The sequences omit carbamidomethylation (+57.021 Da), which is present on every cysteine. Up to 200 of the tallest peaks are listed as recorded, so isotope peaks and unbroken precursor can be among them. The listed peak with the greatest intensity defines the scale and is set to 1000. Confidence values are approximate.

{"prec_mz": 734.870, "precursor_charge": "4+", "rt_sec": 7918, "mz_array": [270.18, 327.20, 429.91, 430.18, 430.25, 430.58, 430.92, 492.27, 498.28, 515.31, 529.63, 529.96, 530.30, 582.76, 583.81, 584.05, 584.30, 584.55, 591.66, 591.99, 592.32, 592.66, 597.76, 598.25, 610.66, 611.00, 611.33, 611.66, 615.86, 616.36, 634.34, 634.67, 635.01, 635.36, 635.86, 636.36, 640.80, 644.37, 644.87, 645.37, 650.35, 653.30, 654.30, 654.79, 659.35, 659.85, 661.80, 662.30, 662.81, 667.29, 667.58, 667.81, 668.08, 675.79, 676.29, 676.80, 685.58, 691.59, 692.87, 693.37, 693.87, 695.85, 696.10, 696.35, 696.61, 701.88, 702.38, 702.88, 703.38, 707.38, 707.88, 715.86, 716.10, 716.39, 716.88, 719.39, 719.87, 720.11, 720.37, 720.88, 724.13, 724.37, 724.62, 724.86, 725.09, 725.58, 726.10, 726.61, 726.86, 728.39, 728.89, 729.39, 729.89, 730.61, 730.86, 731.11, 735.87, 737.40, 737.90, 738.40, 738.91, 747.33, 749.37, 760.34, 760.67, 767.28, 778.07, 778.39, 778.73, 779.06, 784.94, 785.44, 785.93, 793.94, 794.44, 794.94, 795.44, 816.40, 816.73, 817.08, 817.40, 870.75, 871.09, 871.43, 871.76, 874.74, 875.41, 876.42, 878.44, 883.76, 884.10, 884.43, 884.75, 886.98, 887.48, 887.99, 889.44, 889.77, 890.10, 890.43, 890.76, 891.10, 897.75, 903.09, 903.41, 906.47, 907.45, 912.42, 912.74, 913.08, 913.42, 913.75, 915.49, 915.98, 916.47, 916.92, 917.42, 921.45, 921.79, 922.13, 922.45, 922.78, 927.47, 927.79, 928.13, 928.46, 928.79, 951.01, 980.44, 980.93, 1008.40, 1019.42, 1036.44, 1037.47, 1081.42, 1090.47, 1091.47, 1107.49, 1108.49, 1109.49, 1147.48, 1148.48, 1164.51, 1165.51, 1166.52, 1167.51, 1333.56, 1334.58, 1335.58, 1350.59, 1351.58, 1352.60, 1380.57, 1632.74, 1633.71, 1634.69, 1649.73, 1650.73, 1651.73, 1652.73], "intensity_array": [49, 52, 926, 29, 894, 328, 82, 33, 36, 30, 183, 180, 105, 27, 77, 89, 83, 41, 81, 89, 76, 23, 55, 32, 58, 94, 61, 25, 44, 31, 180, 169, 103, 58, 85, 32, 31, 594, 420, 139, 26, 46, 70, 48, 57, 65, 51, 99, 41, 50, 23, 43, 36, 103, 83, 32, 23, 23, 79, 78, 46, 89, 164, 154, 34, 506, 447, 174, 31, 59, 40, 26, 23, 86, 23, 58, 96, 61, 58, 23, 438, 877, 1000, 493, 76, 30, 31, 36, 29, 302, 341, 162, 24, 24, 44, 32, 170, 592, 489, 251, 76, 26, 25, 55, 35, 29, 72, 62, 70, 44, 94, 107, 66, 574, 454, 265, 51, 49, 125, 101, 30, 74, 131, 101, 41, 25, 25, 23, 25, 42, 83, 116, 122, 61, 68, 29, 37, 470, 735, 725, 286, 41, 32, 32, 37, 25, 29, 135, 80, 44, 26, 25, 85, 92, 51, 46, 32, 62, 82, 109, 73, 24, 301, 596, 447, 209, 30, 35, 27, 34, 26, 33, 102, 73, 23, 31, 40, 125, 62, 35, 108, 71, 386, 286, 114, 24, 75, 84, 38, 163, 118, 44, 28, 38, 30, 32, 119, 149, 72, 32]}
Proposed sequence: (carb)-LLGYDRCDAGWLADGSVRYPISRPR
ID confidence: 0.50
Not ruled out: none of these 0.50
Precursor neutral mass: 2935.451 Da
Marked peaks:
270.18 → b2
327.20 → b3
429.91 → y11³⁺
430.25 → y11³⁺ iso1
430.58 → y11³⁺ iso2
430.92 → y11³⁺ iso3
498.28 → y4-NH3
515.31 → y4
529.63 → y14³⁺
529.96 → y14³⁺ iso1
530.30 → y14³⁺ iso2
582.76 → b10²⁺
591.66 → y15³⁺
591.99 → y15³⁺ iso1
592.32 → y15³⁺ iso2
592.66 → y15³⁺ iso3
610.66 → y16³⁺
611.00 → y16³⁺ iso1
611.33 → y16³⁺ iso2
615.86 → y10²⁺
616.36 → y10²⁺ iso1
634.34 → y17³⁺
634.67 → y17³⁺ iso1
635.01 → y17³⁺ iso2
635.36 → y11-H2O²⁺
635.86 → y11-NH3²⁺
636.36 → y11-NH3²⁺ iso1
644.37 → y11²⁺
644.87 → y11²⁺ iso1
645.37 → y11²⁺ iso2
667.29 → b11-NH3²⁺
675.79 → b11²⁺
676.29 → b11²⁺ iso1
676.80 → b11²⁺ iso2
692.87 → y12-H2O²⁺
693.37 → y12-H2O²⁺ iso1
693.87 → y12-H2O²⁺ iso2
695.85 → y24⁴⁺
696.10 → y24⁴⁺ iso1
696.35 → y24⁴⁺ iso2
701.88 → y12²⁺
702.38 → y12²⁺ iso1
702.88 → y12²⁺ iso2
703.38 → y12²⁺ iso3
728.39 → y13-H2O²⁺
728.89 → y13-NH3²⁺
729.39 → y13-NH3²⁺ iso1
730.61 → prec-NH3⁴⁺
730.86 → prec-NH3⁴⁺ iso1
731.11 → prec-NH3⁴⁺ iso2
737.40 → y13²⁺
737.90 → y13²⁺ iso1
738.40 → y13²⁺ iso2
738.91 → y13²⁺ iso3
778.07 → y20³⁺
778.39 → y20³⁺ iso1
778.73 → y20³⁺ iso2
779.06 → y20³⁺ iso3
784.94 → y14-H2O²⁺
785.44 → y14-NH3²⁺
785.93 → y14-NH3²⁺ iso1
793.94 → y14²⁺
794.44 → y14²⁺ iso1
794.94 → y14²⁺ iso2
795.44 → y14²⁺ iso3
816.40 → y21³⁺
816.73 → y21³⁺ iso1
817.08 → y21³⁺ iso2
817.40 → y21³⁺ iso3
870.75 → y22³⁺
871.09 → y22³⁺ iso1
871.43 → y22³⁺ iso2
871.76 → y22³⁺ iso3
886.98 → y15²⁺
887.48 → y15²⁺ iso1
887.99 → y15²⁺ iso2
889.77 → y23³⁺
890.10 → y23³⁺ iso1
890.43 → y23³⁺ iso2
906.47 → y16-H2O²⁺
915.49 → y16²⁺
921.45 → b24³⁺
921.79 → b24³⁺ iso1
922.13 → b24³⁺ iso2
927.47 → y24³⁺
927.79 → y24³⁺ iso1
928.13 → y24³⁺ iso2
928.46 → y24³⁺ iso3
951.01 → y17²⁺
1019.42 → b8-NH3
1036.44 → b8
1090.47 → b9-NH3
1091.47 → b9-NH3 iso1
1107.49 → b9
1108.49 → b9 iso1
1109.49 → b9 iso2
1147.48 → b10-NH3
1148.48 → b10-NH3 iso1
1164.51 → b10
1165.51 → b10 iso1
1166.52 → b10 iso2
1333.56 → b11-NH3
1350.59 → b11
1351.58 → b11 iso1
1632.74 → b14-NH3
1649.73 → b14
1650.73 → b14 iso1
1651.73 → b14 iso2
1652.73 → b14 iso3

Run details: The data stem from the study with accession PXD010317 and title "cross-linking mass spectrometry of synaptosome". The sample was obtained from Mus musculus. Synaptosomes/microsomes isolated by sucrose-gradient centrifugation, cross-linked with 1 mM DSSO, reduced, alkylated, Lys-C/trypsin digested, SCX fractionated; C18 reversed-phase LC on Orbitrap with CID-MS2-MS3-ETD-MS2 acquisition. Recorded for this sample: run type: fraction series; strain: C57BL/6; material: hippocampus; extract: synaptosome fraction; treatment: DSSO cross-linking; fraction: SCX fraction 19. Enzymatic digestion was performed using trypsin. The instrument in this experiment was LTQ Orbitrap Elite; ions were fragmented by CID.